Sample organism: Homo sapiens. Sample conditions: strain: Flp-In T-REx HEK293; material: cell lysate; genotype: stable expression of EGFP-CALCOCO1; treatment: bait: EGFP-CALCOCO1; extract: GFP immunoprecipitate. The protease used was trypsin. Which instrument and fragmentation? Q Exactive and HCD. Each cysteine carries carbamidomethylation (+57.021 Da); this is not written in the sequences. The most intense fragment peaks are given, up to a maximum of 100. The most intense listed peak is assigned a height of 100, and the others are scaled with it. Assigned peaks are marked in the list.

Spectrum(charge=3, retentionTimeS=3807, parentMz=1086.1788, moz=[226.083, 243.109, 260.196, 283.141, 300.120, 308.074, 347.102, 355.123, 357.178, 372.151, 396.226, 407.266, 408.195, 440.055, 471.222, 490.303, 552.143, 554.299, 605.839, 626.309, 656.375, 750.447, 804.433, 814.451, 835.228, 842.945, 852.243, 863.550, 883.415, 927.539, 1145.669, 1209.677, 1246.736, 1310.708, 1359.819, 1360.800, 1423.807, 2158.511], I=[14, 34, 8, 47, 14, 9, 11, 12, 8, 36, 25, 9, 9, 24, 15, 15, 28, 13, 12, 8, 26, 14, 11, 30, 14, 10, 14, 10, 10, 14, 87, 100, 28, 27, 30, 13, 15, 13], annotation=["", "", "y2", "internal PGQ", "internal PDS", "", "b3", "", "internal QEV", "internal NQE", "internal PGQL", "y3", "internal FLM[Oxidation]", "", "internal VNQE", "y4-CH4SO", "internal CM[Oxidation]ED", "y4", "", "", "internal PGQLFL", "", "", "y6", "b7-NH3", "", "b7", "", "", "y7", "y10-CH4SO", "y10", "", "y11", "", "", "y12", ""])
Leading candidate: GECM[Oxidation]EDNPDSLVNQEVLTPGQLFLM[Oxidation]FLK
Estimated confidence: 90%
Mods: oxidation on M4 and oxidation on M25; Calculated monoisotopic mass: 3255.5138 Da; Precursor error: +0.2 ppm; Share of listed intensity explained: 69%; Bond coverage: 10 of 27; Organism: Homo sapiens